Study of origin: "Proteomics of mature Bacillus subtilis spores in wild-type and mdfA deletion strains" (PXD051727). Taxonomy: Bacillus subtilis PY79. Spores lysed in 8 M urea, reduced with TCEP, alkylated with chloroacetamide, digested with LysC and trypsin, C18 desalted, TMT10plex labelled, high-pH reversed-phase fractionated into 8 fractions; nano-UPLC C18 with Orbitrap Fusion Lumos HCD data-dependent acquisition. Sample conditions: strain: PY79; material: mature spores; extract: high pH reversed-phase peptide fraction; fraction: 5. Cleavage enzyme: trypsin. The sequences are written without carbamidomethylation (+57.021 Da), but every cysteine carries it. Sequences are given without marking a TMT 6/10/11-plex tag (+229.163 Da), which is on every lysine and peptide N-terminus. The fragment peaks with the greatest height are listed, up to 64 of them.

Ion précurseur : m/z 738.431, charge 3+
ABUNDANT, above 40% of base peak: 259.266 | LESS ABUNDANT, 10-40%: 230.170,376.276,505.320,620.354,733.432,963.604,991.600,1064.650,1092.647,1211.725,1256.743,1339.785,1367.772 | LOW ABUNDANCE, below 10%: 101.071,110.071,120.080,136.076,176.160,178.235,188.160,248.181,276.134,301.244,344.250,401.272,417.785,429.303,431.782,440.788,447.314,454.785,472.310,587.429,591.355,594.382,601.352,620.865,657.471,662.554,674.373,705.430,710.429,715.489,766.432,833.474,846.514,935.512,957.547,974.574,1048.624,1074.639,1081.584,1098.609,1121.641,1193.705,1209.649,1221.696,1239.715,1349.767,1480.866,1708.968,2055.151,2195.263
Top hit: KQFETFQILN[Deamidated]EK (98%)
Modifications: deamidation on N10 | Molecular formula: C94[13C]12H168N19[15N]3O28 | Theoretical neutral mass: 2212.2712 Da | Intensity explained: 51% | Bonds covered: 10 of 11 | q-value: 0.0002 | Species: Bacillus subtilis
Peak assignments: 230.170: intact tag, 1367.772: b7, 991.600: b4, 1092.647: b5, 505.320: y2, 1211.725: a6, 733.432: y4, 376.276: y1, 1064.650: a5, 963.604: a4, 1339.785: a7, 846.514: y5, 715.489: b2, 1074.639: b5-18, 120.080: Imm-F, 1221.696: b6-18, 587.429: b1, 431.782: b3^2, 1239.715: b6, 1349.767: b7-18, 957.547: y6-17, 974.574: y6, 1480.866: b8, 1708.968: b10, 101.071: Imm-Q, 1121.641: y7